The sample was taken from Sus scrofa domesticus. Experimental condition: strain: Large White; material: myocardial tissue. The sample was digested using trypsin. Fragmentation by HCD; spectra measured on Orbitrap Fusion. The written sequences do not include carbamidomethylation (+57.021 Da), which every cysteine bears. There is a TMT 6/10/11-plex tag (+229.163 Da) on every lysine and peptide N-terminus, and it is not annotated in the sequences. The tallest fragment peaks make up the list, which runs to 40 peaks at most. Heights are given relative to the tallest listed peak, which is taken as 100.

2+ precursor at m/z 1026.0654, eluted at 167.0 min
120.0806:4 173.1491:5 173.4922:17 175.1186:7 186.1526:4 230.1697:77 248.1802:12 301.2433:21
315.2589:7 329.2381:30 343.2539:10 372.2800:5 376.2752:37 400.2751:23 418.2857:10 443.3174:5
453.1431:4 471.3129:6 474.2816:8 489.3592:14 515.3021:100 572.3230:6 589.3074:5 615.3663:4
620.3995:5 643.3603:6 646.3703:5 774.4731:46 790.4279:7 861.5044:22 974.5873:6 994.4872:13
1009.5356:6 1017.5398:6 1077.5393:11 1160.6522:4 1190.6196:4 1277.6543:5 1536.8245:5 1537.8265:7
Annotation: 376.2752: y1, 489.3592: y2, 620.3995: y3, 774.4731: y5, 861.5044: y6, 974.5873: y7, 1160.6522: y9, 1536.8245: y13, 329.2381: b1, 400.2751: b2, 515.3021: b3, 572.3230: b4, 643.3603: b5, 790.4279: b6, 1077.5393: b9, 1190.6196: b10, 1277.6543: b11, 301.2433: a1, 372.2800: a2, 615.3663: a5, 120.0806: immonium F, 230.1697: intact tag, 1537.8265: y13 isotope
Proposed peptide: VAN[Deamidated]GAFTGEISPGMIK
Chance of being right: 99%
Other contenders: none found
Formula: C86[13C]8H153N19[15N]2O27S | Precursor error: -0.6 ppm | Bond coverage: 13 of 15 | Precursor neutral mass: 2050.116 Da